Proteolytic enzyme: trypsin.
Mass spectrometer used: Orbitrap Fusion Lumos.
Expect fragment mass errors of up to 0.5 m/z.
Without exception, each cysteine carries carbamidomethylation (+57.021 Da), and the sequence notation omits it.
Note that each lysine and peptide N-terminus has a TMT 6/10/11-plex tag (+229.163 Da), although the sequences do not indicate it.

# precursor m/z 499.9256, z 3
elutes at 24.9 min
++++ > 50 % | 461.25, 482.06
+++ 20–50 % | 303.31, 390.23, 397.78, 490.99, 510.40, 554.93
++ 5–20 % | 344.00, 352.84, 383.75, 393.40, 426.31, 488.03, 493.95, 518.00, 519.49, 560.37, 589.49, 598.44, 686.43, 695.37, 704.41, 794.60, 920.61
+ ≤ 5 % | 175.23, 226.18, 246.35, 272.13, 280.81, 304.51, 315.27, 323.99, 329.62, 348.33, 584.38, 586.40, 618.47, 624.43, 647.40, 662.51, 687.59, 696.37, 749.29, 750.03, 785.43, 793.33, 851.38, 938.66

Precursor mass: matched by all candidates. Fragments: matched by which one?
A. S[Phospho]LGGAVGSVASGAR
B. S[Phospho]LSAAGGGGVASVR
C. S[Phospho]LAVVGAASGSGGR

S[Phospho]LGGAVGSVASGAR, candidate A. Matched b and y fragment ions: 17 for A, 2 for B and 3 for C.

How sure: 0.99
Ions assigned: {"303.31": "y3", "315.27": "y7-H2O++", "352.84": "y8++", "390.23": "y4", "393.40": "y9-H2O++", "397.78": "b6++", "426.31": "b7++", "461.25": "y5", "493.95": "parent-H2O+++", "510.40": "b2 or b9-H2O++", "519.49": "b9++", "554.93": "b10++", "560.37": "y6", "589.49": "b11-H2O++", "598.44": "b11++", "624.43": "b4", "647.40": "y7", "662.51": "b13++", "686.43": "y8-H2O", "687.59": "y8-H2O 13C", "695.37": "b5", "704.41": "y8", "851.38": "b7"}